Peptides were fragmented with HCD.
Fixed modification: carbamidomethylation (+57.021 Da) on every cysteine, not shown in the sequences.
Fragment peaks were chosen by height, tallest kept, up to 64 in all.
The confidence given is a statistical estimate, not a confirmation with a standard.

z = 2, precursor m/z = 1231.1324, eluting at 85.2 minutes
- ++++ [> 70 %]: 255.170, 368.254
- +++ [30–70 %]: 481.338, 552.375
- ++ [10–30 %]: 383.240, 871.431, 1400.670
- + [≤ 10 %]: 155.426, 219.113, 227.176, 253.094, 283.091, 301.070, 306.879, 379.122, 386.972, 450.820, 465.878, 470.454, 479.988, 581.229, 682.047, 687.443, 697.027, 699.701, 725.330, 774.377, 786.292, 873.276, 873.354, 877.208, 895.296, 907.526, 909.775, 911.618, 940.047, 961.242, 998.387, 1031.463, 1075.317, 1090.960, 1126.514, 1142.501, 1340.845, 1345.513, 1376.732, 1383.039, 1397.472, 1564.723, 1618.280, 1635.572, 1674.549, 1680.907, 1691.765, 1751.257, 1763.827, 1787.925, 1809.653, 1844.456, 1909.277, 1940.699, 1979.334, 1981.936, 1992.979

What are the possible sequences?
(+42.01)-LVLIAFAQYLQQCPFEDHVK [0.99]

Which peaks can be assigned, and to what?
* 383.240 = y3+
* 774.377 = y6+
* 871.431 = y7+
* 1031.463 = y8+
* 1400.670 = y11+
* 255.170 = b2+
* 368.254 = b3+
* 481.338 = b4+
* 552.375 = b5+
* 1142.501 = y9-NH3+
* 227.176 = a2+
* 219.113 = internal AF
* 253.094 = internal DH
* 725.330 = internal PFEDHV

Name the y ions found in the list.
y3, y6, y7, y8 and y11.

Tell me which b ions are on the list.
b2, b3, b4 and b5.